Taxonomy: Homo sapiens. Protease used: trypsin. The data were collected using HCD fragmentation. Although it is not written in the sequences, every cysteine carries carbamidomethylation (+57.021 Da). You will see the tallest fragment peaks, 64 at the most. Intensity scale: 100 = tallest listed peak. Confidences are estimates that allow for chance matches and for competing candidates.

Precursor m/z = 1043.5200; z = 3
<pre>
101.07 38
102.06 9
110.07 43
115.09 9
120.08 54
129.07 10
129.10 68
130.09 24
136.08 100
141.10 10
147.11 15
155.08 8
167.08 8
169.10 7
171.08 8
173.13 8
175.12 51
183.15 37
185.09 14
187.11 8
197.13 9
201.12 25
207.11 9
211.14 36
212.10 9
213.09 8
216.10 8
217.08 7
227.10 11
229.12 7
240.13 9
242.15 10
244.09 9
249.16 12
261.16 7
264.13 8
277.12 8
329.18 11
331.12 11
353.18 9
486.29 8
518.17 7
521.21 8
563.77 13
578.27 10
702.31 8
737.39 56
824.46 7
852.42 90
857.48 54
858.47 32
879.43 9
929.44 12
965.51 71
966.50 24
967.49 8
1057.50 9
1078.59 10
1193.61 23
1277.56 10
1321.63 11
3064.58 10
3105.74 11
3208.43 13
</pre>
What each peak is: 175.12 (y1), 737.39 (y6), 852.42 (y7), 965.51 (y8), 1078.59 (y9), 1193.61 (y10), 521.21 (b4), 929.44 (b8), 1057.50 (b9), 563.77 (b10-H2O 2+), 155.08 (GP internal), 173.13 (SL-CO internal), 183.15 (PI-CO internal), 201.12 (SL internal), 211.14 (PI internal), 216.10 (QS internal), 229.12 (DI internal), 242.15 (IQ internal), 244.09 (QD internal), 329.18 (IQS internal), 331.12 (SQD internal), 353.18 (GPTP internal), 101.07 (imm(Q)), 110.07 (imm(H)), 120.08 (imm(F)), 136.08 (imm(Y))
Peptide: YYHGPTPIQSLQYATSQDIIN(deam)SFQSIR (prob. 90%)
Elemental formula: C141H210N36O45
Monoisotopic mass: 3127.5251 Da
Precursor error: +4.2 ppm
Explained intensity: 60%
Protein match: General transcription factor IIH subunit 1 (GTF2H1, P32780)
Location: 382-408
Precursor neutral mass: 3127.538 Da